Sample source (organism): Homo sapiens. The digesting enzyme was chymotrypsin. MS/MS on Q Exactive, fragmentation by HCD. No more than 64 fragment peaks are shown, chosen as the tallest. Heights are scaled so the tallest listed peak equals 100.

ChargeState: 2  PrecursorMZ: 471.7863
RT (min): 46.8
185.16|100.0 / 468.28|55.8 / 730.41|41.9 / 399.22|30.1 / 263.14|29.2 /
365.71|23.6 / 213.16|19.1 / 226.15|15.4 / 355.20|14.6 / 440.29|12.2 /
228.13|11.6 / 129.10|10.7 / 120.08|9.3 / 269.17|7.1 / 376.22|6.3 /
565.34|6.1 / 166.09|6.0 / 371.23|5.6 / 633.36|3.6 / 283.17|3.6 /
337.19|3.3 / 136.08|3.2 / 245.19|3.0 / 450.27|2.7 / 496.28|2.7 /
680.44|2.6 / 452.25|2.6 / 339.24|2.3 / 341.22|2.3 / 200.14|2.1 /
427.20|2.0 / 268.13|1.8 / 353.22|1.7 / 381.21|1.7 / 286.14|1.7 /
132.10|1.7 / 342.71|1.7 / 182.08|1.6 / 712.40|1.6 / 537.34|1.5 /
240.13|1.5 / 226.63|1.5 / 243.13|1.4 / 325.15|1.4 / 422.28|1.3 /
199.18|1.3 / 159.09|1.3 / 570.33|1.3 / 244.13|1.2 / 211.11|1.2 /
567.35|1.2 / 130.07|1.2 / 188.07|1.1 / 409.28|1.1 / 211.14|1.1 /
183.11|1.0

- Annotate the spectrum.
  y1 +F at 166.09; y2 +P at 263.14; y3 +L at 376.22; y5 +KE at 633.36; y6 +P at 730.41; y6++ at 365.71; b2 +VI at 213.16; b5 +PKE at 567.35; b6 +L at 680.44; y6-H2O at 712.40; b4-NH3++ at 211.14; a2 at 185.16; internal PK at 226.15; internal EL at 243.13; internal PKE-H2O at 337.19; internal IPK at 339.24; internal KEL-H2O at 353.22; internal PKE at 355.20; internal KEL at 371.23; internal IPKE at 468.28; internal PKELP at 565.34; immonium F at 120.08

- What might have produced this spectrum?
  - VIPKELPF [high]

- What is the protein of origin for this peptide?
  Cold shock domain-containing protein E1 (CSDE1, O75534), residues 292 to 299.

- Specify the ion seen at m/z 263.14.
  That peak, m/z 263.14, is y2: the last 2 residues (PF), charge 1+.

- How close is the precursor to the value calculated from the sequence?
  Calculated m/z: 471.7866; error: -0.6 ppm.